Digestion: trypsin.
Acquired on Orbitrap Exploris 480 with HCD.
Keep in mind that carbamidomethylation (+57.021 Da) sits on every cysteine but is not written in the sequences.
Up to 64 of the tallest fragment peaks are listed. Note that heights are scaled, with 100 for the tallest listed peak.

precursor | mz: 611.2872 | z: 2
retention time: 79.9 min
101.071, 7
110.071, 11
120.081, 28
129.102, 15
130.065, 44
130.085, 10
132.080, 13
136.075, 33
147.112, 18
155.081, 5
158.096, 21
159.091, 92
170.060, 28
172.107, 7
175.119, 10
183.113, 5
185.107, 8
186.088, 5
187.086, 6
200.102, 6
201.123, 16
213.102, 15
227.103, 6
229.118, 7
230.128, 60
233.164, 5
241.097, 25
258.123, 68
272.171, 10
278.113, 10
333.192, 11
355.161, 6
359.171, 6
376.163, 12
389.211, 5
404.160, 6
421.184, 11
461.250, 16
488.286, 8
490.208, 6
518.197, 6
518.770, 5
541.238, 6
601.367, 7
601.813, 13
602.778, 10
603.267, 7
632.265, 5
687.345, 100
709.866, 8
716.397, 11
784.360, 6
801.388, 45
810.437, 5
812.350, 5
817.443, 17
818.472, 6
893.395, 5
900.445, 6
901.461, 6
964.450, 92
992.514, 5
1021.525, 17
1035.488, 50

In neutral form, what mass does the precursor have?
First m/z − 1.00728, then × 2: 1220.560 Da.

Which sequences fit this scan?
WAYNPEGAWK (almost certain)

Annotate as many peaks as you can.
y(1) = 147.112; y(2) = 333.192; y(4) = 461.250; y(6) = 687.345; y(7) = 801.388; y(8) = 964.450; y(9) = 1035.488; b(2) = 258.123; b(3) = 421.184; y(1)-H2O = 129.102; y(1)-NH3 = 130.085; y(7)-NH3 = 784.360; b(4)-NH3 = 518.197; a(2) = 230.128; p-NH3²⁺ = 602.778; int PE = 227.103; int YN = 278.113; int PEGA = 355.161; int PEGAW = 541.238; Y immonium = 136.075; W immonium = 159.091
Apparently also in the isolation window: QAGFTDIVVDR [z=2] - y(1) = 175.119; b(2) = 200.102; y(3) = 389.211; y(5) = 601.367; y(6) = 716.397; y(7) = 817.443; y(9) = 1021.525